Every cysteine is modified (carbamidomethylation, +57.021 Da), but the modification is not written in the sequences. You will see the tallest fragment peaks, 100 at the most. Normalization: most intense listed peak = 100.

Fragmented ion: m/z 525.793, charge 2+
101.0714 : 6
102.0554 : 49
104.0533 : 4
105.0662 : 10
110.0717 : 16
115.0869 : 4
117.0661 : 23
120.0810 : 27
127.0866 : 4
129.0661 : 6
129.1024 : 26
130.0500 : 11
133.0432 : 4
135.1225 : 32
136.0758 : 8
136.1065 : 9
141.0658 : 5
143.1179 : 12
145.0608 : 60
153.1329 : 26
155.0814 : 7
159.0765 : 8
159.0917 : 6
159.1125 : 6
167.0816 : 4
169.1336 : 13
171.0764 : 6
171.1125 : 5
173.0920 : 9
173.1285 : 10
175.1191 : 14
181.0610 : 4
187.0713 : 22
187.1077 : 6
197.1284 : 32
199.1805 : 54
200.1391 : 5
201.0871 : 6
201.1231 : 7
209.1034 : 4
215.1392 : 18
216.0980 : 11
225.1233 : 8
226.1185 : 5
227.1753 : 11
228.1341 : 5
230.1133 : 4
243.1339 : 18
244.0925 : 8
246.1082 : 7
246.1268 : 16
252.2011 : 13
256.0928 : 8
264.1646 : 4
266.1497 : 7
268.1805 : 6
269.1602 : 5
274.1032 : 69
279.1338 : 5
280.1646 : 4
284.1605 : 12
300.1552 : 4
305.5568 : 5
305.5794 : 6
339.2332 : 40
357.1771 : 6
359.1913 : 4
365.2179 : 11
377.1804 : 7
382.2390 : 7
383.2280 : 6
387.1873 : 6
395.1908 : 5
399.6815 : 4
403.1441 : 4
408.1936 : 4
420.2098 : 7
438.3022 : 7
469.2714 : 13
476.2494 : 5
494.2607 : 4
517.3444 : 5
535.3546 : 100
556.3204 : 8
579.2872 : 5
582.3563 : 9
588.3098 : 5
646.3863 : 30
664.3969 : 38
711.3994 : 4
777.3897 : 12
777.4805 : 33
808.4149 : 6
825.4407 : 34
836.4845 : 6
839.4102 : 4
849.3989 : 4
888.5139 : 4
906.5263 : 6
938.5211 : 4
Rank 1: SGEIEPVSVK(+6.02), 0.99
Modifications: a heavy SILAC label on K10 | Chemical formula: C39[13C]6H77N11O17 | Calculated monoisotopic mass: 1049.5700 Da | Intensity explained: 47% | Bond coverage: 8 of 9 | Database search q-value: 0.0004
Peak labels: [(102.0554, "immonium E"), (117.0661, "a2"), (135.1225, "y1-H2O"), (136.1065, "y1-NH3"), (145.0608, "b2"), (153.1329, "y1"), (246.1082, "a3"), (252.2011, "y2"), (256.0928, "b3-H2O"), (266.1497, "internal PVS-H2O"), (268.1805, "y5^2+"), (274.1032, "b3"), (284.1605, "internal PVS"), (300.1552, "internal GEI"), (339.2332, "y3"), (359.1913, "a4"), (383.2280, "internal PVSV"), (387.1873, "b4"), (438.3022, "y4"), (517.3444, "y5-H2O"), (535.3546, "y5"), (646.3863, "y6-H2O"), (664.3969, "y6"), (777.4805, "y7"), (888.5139, "y8-H2O"), (906.5263, "y8")]

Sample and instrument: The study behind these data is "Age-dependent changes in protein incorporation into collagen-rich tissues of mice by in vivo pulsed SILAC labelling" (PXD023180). The sample comes from Mus musculus. Male mice were fed a heavy-lysine SILAC diet for 3-week pulses at different ages (weaning to 7 weeks, with or without a 3-week light chase; 12–15 weeks; 42–45 weeks). The study measured new protein incorporation into cartilage, bone, skin and plasma to follow proteome turnover during skeletal growth and ageing. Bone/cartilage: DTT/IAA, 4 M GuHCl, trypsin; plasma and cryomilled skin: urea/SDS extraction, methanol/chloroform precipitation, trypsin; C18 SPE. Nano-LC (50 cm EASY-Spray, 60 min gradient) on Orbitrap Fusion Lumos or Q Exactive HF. Conditions of this sample: treatment: pulsed SILAC heavy lysine diet. Digestion protease: trypsin. Fragmentation by HCD.